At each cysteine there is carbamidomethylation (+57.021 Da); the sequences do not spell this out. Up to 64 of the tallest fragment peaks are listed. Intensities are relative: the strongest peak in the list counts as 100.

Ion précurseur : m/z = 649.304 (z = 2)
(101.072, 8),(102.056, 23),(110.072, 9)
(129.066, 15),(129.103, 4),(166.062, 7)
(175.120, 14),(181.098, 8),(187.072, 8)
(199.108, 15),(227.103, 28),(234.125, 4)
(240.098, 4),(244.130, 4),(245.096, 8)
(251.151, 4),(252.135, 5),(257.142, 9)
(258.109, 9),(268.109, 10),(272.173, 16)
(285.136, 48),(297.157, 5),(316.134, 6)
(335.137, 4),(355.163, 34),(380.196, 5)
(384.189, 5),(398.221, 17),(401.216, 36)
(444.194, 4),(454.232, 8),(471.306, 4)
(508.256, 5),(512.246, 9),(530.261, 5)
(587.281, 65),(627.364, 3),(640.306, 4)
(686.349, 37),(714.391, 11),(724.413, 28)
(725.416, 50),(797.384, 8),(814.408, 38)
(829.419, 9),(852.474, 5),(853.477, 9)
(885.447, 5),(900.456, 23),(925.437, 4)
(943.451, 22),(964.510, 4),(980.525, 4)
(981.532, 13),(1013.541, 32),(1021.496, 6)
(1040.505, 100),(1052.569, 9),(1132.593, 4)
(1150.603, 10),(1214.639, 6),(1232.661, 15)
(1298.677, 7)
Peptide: AGEPEQVGEPER - 0.99
Modified residues: none
Molecular formula: C53H84N16O22
Bonds covered: 9 of 11
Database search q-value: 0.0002
From protein: Universal stress protein (SRIMR7_28480, A0ABY3Z7H1)
Species: Streptomyces rimosus
Order taken from the database: A1-G2, P10-E11
Interpreted peaks: a2 at 101.072 | Imm-E at 102.056 | b2 at 129.066 | y1 at 175.120 | int GE at 187.072 | int EP-CO at 199.108 | int EP at 227.103 | b3-H2O at 240.098 | b3 at 258.109 | b4 at 355.163 | y3-NH3 at 384.189 | y3 at 401.216 | int PEQV at 454.232 | y4-H2O at 512.246 | y4 at 530.261 | y5 at 587.281 | prec-H2O 2+ at 640.306 | y6 at 686.349 | y7-NH3 at 797.384 | y7 at 814.408 | y8-H2O at 925.437 | y8 at 943.451 | y9 at 1040.505

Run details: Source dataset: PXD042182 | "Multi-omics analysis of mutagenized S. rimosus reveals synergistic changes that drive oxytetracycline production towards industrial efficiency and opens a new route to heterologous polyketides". The sample originates from Streptomyces rimosus subsp. rimosus. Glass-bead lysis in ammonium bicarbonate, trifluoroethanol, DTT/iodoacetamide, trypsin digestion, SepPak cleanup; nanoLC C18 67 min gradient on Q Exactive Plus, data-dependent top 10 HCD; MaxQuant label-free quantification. The digest was prepared with trypsin. The software merged each recognised isotope cluster into one peak at charge 1.